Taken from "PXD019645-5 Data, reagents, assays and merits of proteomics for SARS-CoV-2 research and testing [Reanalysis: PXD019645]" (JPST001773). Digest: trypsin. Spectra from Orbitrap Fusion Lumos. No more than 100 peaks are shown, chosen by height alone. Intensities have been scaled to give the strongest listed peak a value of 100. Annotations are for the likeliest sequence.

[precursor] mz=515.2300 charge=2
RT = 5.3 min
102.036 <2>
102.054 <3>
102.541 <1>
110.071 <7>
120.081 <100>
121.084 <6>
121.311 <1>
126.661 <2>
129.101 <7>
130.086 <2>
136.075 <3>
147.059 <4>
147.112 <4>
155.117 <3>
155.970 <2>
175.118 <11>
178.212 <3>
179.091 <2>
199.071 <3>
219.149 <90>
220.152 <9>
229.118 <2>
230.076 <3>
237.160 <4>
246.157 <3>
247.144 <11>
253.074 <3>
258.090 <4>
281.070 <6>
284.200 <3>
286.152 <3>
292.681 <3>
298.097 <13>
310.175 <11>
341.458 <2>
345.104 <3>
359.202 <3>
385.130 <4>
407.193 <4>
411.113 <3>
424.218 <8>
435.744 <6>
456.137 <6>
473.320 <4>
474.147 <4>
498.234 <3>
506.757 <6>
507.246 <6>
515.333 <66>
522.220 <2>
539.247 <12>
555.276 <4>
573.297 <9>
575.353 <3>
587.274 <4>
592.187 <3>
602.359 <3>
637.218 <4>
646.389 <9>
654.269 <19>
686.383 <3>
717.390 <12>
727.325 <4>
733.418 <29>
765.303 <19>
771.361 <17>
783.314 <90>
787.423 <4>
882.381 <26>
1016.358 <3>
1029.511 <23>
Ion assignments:
147.112,y1+ +K
310.175,y2+ +Y
424.218,y3+ +N
539.247,y4+ +D
654.269,y5+ +D
783.314,y6+ +E
882.381,y7+ +V
247.144,b2+ +FV
129.101,y1-H2O+
130.086,y1-NH3+
407.193,y3-NH3+
522.220,y4-NH3+
765.303,y6-H2O+
219.149,a2+
229.118,int(VE)
230.076,int(DN)
345.104,int(DDN)
474.147,int(EDDN)
102.054,Imm-E
120.081,Imm-F
136.075,Imm-Y
121.084,Imm-F iso1
220.152,a2+ iso1
Proposed sequence: FVEDDNYK (confidence 0.99)
Modified residues: none; Formula: C46H64N10O17; Share of listed intensity explained: 57%; Cleavages seen: 7 of 7; Precursor neutral mass: 1028.445 Da; Order taken from the database: none